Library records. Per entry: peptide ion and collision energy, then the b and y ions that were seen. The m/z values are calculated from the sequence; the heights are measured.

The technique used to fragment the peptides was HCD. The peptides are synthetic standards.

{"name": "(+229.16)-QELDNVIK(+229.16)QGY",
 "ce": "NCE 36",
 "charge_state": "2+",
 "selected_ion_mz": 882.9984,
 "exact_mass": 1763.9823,
 "mz_values": [182.081, 358.229, 487.271, 600.355, 699.922, 715.382, 724.419, 763.951, 829.425, 837.503, 928.494, 936.572, 1041.578, 1050.615, 1165.641, 1278.725],
 "intensity_values": [5, 57, 79, 25, 22, 100, 70, 7, 82, 31, 67, 5, 39, 25, 10, 6],
 "label": ["y1+", "b1+", "b2+", "b3+", "b8++", "b4+", "y4+", "b9++", "b5+", "y5+", "b6+", "y6+", "b7+", "y7+", "y8+", "y9+"]}

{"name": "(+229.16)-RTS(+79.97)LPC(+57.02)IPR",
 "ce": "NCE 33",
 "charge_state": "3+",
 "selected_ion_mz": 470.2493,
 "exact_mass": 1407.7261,
 "mz_values": [175.119, 193.639, 244.163, 272.172, 321.673, 327.662, 378.215, 384.204, 385.256, 386.271, 487.319, 512.746, 545.286, 569.288, 642.339, 755.423],
 "intensity_values": [16, 9, 16, 26, 63, 31, 2, 3, 12, 3, 3, 14, 19, 7, 100, 18],
 "label": ["y1+", "b1++", "b2++", "y2+", "y5++", "b3++", "y6++", "b4++", "y3+", "b1+", "b2+", "b6++", "y4+", "b7++", "y5+", "y6+"]}

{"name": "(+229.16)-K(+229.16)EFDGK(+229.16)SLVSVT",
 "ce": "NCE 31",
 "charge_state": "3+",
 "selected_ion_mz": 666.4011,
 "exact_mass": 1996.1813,
 "mz_values": [120.066, 219.134, 294.218, 358.739, 432.273, 489.787, 696.926, 716.471, 740.442, 796.984, 846.519, 890.035, 939.569, 978.566, 1019.630, 1134.657, 1281.725],
 "intensity_values": [5, 5, 3, 12, 7, 100, 5, 2, 7, 17, 27, 28, 3, 7, 30, 3, 3],
 "label": ["y1+", "y2+", "b1++", "b2++", "b3++", "b4++", "b6++", "b2+", "b7++", "b8++", "b9++", "b10++", "b11++", "b4+", "y8+", "y9+", "y10+"]}

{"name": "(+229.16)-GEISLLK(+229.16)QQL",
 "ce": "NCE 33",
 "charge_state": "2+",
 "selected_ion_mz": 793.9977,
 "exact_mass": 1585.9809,
 "mz_values": [260.160, 287.192, 416.234, 486.326, 529.318, 586.384, 600.392, 616.350, 664.421, 728.450, 729.434, 745.477, 842.518, 858.561, 971.645, 1058.677, 1171.761, 1199.776, 1300.804, 1327.835],
 "intensity_values": [2, 10, 48, 2, 29, 7, 60, 23, 67, 100, 37, 36, 28, 21, 10, 25, 16, 5, 5, 2],
 "label": ["y2+", "b1+", "b2+", "y6++", "b3+", "y8++", "b7++", "b4+", "b8++", "b9++", "b5+", "y4+", "b6+", "y5+", "y6+", "y7+", "y8+", "b7+", "y9+", "b8+"]}

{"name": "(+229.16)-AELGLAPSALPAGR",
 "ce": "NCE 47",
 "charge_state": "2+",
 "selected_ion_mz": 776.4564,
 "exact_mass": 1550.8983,
 "mz_values": [175.119, 232.140, 301.207, 303.178, 400.230, 430.250, 513.314, 543.334, 584.352, 600.355, 713.440, 768.436, 784.477, 839.473, 968.561, 1009.579, 1122.663],
 "intensity_values": [43, 8, 61, 7, 55, 96, 8, 27, 8, 100, 67, 19, 46, 9, 6, 12, 9],
 "label": ["y1+", "y2+", "b1+", "y3+", "y4+", "b2+", "y5+", "b3+", "y6+", "b4+", "b5+", "y8+", "b6+", "y9+", "b8+", "y11+", "y12+"]}

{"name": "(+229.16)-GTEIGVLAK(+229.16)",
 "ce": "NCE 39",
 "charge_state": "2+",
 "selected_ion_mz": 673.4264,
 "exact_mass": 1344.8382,
 "mz_values": [287.192, 376.276, 388.239, 447.313, 517.282, 560.397, 630.366, 659.465, 687.387, 716.487, 786.456, 829.571, 899.540, 958.613, 970.577, 1059.661],
 "intensity_values": [25, 70, 28, 60, 100, 46, 32, 10, 60, 43, 44, 16, 26, 5, 12, 4],
 "label": ["b1+", "y1+", "b2+", "y2+", "b3+", "y3+", "b4+", "y4+", "b5+", "y5+", "b6+", "y6+", "b7+", "y7+", "b8+", "y8+"]}

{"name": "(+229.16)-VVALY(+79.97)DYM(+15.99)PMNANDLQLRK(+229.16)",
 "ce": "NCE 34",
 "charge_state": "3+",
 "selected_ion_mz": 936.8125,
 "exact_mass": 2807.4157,
 "mz_values": [323.234, 329.239, 376.276, 387.263, 428.307, 443.805, 499.344, 501.319, 532.377, 558.340, 593.859, 612.428, 645.461, 650.880, 764.927, 773.519, 838.445, 855.458, 886.604, 919.976, 970.485, 977.490, 1001.630, 1115.673, 1133.548, 1155.547, 1186.711, 1191.065, 1240.599, 1280.583, 1300.753, 1528.847],
 "intensity_values": [4, 72, 24, 3, 71, 94, 42, 5, 4, 6, 8, 30, 5, 10, 100, 4, 11, 14, 9, 26, 51, 4, 4, 7, 15, 5, 6, 7, 5, 10, 6, 8],
 "label": ["y3++", "b1+", "y1+", "y4++", "b2+", "y5++", "b3+", "y6++", "y2+", "y7++", "y8++", "b4+", "y3+", "y9++", "y11++", "y4+", "y12++", "b5+", "y5+", "y13++", "b6+", "y14++", "y6+", "y7+", "b7+", "y16++", "y8+", "y17++", "y18++", "b8+", "y9+", "y11+"]}

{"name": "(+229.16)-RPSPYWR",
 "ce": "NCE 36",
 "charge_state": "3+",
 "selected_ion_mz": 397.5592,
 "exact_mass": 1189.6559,
 "mz_values": [175.119, 193.639, 285.682, 311.161, 334.208, 361.198, 386.271, 415.740, 508.779, 524.262, 621.314, 708.346, 805.399, 830.472],
 "intensity_values": [100, 19, 13, 15, 6, 31, 9, 20, 12, 43, 67, 13, 27, 9],
 "label": ["y1+", "b1++", "b3++", "y4++", "b4++", "y2+", "b1+", "b5++", "b6++", "y3+", "y4+", "y5+", "y6+", "b5+"]}

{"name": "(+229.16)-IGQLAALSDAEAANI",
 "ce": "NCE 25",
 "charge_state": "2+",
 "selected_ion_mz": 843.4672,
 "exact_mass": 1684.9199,
 "mz_values": [246.145, 317.182, 343.254, 388.219, 517.262, 528.334, 712.456, 783.493, 790.358, 896.577, 983.609, 1098.636, 1169.673, 1298.715, 1369.752, 1440.790],
 "intensity_values": [50, 18, 4, 12, 3, 9, 35, 58, 3, 100, 30, 27, 20, 27, 14, 20],
 "label": ["y2+", "y3+", "b1+", "y4+", "y5+", "b3+", "b5+", "b6+", "y8+", "b7+", "b8+", "b9+", "b10+", "b11+", "b12+", "b13+"]}

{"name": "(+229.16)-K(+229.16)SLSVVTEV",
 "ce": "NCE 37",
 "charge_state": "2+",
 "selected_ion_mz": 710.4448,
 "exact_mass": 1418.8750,
 "mz_values": [118.086, 247.129, 348.177, 437.792, 487.326, 536.860, 587.384, 651.905, 674.460, 787.544, 874.576, 973.645, 1072.713, 1173.761],
 "intensity_values": [2, 2, 4, 77, 100, 71, 32, 15, 2, 3, 9, 10, 6, 1],
 "label": ["y1+", "y2+", "y3+", "b4++", "b5++", "b6++", "b7++", "b8++", "b2+", "b3+", "b4+", "b5+", "b6+", "b7+"]}

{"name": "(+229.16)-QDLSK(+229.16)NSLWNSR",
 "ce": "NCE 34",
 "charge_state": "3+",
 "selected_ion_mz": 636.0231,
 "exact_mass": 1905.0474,
 "mz_values": [175.119, 358.229, 473.256, 515.818, 572.840, 586.340, 616.356, 672.898, 717.407, 765.938, 774.920, 822.959, 866.475],
 "intensity_values": [40, 20, 80, 20, 20, 20, 60, 80, 100, 40, 40, 20, 40],
 "label": ["y1+", "b1+", "b2+", "b5++", "b6++", "b3+", "b7++", "b8++", "y10++", "b9++", "y11++", "b10++", "b11++"]}

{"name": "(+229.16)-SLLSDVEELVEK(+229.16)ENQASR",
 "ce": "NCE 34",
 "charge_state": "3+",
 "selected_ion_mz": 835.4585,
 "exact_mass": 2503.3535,
 "mz_values": [175.119, 317.202, 430.286, 461.247, 531.299, 543.370, 575.290, 595.820, 630.402, 645.354, 701.896, 704.332, 745.429, 766.418, 844.498, 880.473, 901.022, 965.543, 973.540, 981.503, 1038.045, 1061.590, 1086.594, 1094.587, 1102.583, 1122.112, 1165.628, 1190.633, 1215.667],
 "intensity_values": [26, 26, 29, 7, 46, 39, 25, 10, 9, 8, 28, 6, 100, 33, 29, 67, 11, 17, 32, 39, 19, 19, 10, 20, 41, 7, 35, 15, 9],
 "label": ["y1+", "b1+", "b2+", "y4+", "y7++", "b3+", "y5+", "y8++", "b4+", "y9++", "y10++", "y6+", "b5+", "y11++", "b6+", "y13++", "b12++", "b13++", "b7+", "y15++", "y16++", "y7+", "b15++", "y17++", "b8+", "b16++", "b17++", "y8+", "b9+"]}

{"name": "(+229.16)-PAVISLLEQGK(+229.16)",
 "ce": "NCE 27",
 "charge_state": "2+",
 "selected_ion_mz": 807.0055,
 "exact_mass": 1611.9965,
 "mz_values": [376.276, 398.260, 433.297, 497.328, 561.356, 610.413, 690.398, 697.445, 803.482, 810.529, 916.567, 923.613, 1003.599, 1052.655, 1116.683, 1180.714, 1286.788],
 "intensity_values": [17, 41, 49, 100, 51, 82, 51, 33, 66, 42, 26, 47, 69, 33, 61, 18, 9],
 "label": ["y1+", "b2+", "y2+", "b3+", "y3+", "b4+", "y4+", "b5+", "y5+", "b6+", "y6+", "b7+", "y7+", "b8+", "y8+", "b9+", "y10+"]}

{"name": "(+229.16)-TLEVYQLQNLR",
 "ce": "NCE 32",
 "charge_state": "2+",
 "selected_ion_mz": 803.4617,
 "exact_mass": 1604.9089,
 "mz_values": [175.119, 288.203, 331.218, 386.227, 402.246, 444.302, 530.305, 573.345, 643.389, 672.413, 771.447, 835.476, 934.510, 963.535, 1033.579, 1076.619, 1162.621, 1204.677, 1275.706, 1318.720, 1431.804],
 "intensity_values": [62, 14, 80, 3, 11, 43, 17, 100, 17, 91, 25, 47, 54, 64, 50, 33, 43, 16, 47, 10, 15],
 "label": ["y1+", "y2+", "b1+", "y6++", "y3+", "b2+", "y4+", "b3+", "y5+", "b4+", "y6+", "b5+", "y7+", "b6+", "y8+", "b7+", "y9+", "b8+", "y10+", "b9+", "b10+"]}